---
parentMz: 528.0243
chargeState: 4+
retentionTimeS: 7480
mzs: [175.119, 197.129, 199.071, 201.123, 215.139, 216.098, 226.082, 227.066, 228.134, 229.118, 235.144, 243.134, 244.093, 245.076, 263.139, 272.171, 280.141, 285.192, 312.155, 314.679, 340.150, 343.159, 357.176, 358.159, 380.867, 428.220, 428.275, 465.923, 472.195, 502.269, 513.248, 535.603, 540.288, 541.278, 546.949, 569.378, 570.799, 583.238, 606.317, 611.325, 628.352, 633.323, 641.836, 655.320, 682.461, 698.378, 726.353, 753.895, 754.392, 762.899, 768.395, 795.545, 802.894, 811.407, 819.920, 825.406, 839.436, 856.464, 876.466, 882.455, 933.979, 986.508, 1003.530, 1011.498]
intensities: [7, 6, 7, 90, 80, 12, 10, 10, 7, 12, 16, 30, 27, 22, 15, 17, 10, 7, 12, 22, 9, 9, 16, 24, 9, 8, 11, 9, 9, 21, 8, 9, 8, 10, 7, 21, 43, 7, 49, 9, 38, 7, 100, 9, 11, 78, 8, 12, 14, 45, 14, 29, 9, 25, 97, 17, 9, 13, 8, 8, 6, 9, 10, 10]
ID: LEDINELAAHFLDAERPR
Confidence in the match: very high
From protein: Transcriptional regulator (B9G79_04790, A0A1Z3N623) | Residues: 314-331 | Observed mass: 2108.068 Da | Order not shown by the fragments: L1-E2, L12-D13, A14-E15
Ion assignments:
m/z 175.119: y(1)
m/z 272.171: y(2)
m/z 428.275: y(3)
m/z 628.352: y(5)
m/z 314.679: y(5)(2+)
m/z 856.464: y(7)
m/z 1003.530: y(8)
m/z 502.269: y(8)(2+)
m/z 570.799: y(9)(2+)
m/z 380.867: y(9)(3+)
m/z 606.317: y(10)(2+)
m/z 641.836: y(11)(2+)
m/z 698.378: y(12)(2+)
m/z 465.923: y(12)(3+)
m/z 762.899: y(13)(2+)
m/z 819.920: y(14)(2+)
m/z 546.949: y(14)(3+)
m/z 876.466: y(15)(2+)
m/z 933.979: y(16)(2+)
m/z 243.134: b(2)
m/z 358.159: b(3)
m/z 540.288: y(4)-NH3
m/z 611.325: y(5)-NH3
m/z 726.353: y(6)-NH3
m/z 839.436: y(7)-NH3
m/z 986.508: y(8)-NH3
m/z 633.323: y(11)-NH3(2+)
m/z 753.895: y(13)-H2O(2+)
m/z 754.392: y(13)-NH3(2+)
m/z 811.407: y(14)-NH3(2+)
m/z 340.150: b(3)-H2O
m/z 215.139: a(2)
m/z 201.123: internal DI-CO
m/z 216.098: internal NE-CO
m/z 226.082: internal NE-H2O
m/z 227.066: internal ED-H2O
m/z 228.134: internal IN
m/z 229.118: internal DI
m/z 244.093: internal NE
m/z 245.076: internal ED
m/z 280.141: internal AAH
m/z 343.159: internal DIN
m/z 357.176: internal INE
m/z 513.248: internal HFLD

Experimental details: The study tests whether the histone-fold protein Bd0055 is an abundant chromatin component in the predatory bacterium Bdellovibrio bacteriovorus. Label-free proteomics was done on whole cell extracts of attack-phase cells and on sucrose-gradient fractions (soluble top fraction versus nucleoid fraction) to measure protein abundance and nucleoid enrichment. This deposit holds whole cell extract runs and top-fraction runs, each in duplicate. The peptides come from proteins digested with trypsin. Fragmentation: HCD.